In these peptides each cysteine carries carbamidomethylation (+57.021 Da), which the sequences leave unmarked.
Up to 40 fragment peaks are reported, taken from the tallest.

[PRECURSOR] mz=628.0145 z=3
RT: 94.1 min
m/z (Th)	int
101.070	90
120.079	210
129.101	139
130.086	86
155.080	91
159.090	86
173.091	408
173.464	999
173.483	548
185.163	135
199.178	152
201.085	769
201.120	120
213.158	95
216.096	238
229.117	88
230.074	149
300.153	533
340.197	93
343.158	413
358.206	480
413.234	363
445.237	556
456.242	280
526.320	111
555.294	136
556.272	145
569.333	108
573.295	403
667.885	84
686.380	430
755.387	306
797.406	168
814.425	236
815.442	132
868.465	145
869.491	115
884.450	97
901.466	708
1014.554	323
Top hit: AEVLINDLLSQIQSPNK
Estimated confidence: firm, 99%
Close rivals: none in contention
PTMs: none
Formula: C82H140N22O28
Calculated monoisotopic mass: 1881.0207 Da
Precursor mass error: +0.5 ppm
Intensity explained: 72%
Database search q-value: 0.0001
Measured neutral mass: 1881.022 Da
Fragment assignments:
| m/z | ion |
|---|---|
| 101.07 | Q immonium |
| 129.10 | y1-H2O |
| 130.09 | y1-NH3 |
| 173.09 | a2 |
| 185.16 | int. VL-CO |
| 201.09 | b2 |
| 201.12 | int. LS |
| 213.16 | int. VL |
| 216.10 | int. SQ |
| 229.12 | int. EV |
| 230.07 | int. ND |
| 300.15 | b3 |
| 340.20 | y3-H2O |
| 343.16 | int. IND |
| 358.21 | y3 |
| 413.23 | b4 |
| 445.24 | y4 |
| 456.24 | int. LIND |
| 526.32 | b5 |
| 556.27 | y5-NH3 |
| 573.30 | y5 |
| 686.38 | y6 |
| 755.39 | b7 |
| 797.41 | y7-NH3 |
| 868.47 | b8 |
| 901.47 | y8 |
| 1014.55 | y9 |

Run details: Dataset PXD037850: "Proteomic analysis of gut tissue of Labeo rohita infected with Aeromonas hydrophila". The sample originates from Labeo rohita. Experimental condition: material: intestine tissue; treatment: vehicle (PBS injection); time: 48 hours post infection. The proteins underwent trypsin digestion. Tandem mass spectra were obtained on Orbitrap Fusion by means of HCD fragmentation.